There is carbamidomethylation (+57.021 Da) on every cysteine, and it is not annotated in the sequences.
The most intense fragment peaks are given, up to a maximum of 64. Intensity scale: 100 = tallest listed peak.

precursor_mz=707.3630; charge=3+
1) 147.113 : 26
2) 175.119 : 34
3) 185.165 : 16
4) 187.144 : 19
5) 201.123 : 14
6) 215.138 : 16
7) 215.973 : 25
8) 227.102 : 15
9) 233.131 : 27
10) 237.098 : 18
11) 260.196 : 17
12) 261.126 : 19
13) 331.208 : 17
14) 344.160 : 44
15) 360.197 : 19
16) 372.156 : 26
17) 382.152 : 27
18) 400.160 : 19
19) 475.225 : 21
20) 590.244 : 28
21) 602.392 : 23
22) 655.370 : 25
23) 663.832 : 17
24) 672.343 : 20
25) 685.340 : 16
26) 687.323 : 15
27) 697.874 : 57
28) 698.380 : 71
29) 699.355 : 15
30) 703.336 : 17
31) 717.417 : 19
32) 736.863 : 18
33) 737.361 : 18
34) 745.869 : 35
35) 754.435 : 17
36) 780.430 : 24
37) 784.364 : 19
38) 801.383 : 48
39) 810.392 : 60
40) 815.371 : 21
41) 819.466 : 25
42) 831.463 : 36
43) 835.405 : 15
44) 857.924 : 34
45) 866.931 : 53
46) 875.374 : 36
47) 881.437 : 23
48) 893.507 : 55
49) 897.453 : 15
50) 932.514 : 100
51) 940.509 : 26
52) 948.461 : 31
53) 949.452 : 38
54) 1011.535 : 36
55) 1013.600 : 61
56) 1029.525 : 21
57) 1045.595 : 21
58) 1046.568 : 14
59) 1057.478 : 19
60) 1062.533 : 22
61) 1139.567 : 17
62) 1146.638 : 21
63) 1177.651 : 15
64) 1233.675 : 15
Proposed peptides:
  M(+15.99)LVDDIGDVTITNDGATILK (confidence 0.99)
Molecular formula: C90H154N22O34S
Precursor mass error: -2.2 ppm
Intensity explained: 28%
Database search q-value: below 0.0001
Protein: T-complex protein 1 subunit alpha (Tcp1, P11983)
Protein positions: 44-63
Protein's organism: Mus musculus
Neutral mass: 2119.067 Da
Peak assignments: 147.113 y1, 187.144 y3++, 233.131 a2, 260.196 y2, 261.126 b2, 360.197 b3, 475.225 b4, 590.244 b5, 602.392 y6, 672.343 y13-NH3++, 703.336 b6, 717.417 y7, 831.463 y8, 875.374 b8, 932.514 y9, 1045.595 y10, 1057.478 b10-H2O, 1146.638 y11

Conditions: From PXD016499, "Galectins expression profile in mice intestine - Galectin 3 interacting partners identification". The sample was obtained from Mus musculus. Conditions of this sample: strain: C57BL/6; material: jejunum enterocytes. For digestion, trypsin was used. Fragmentation was carried out by HCD.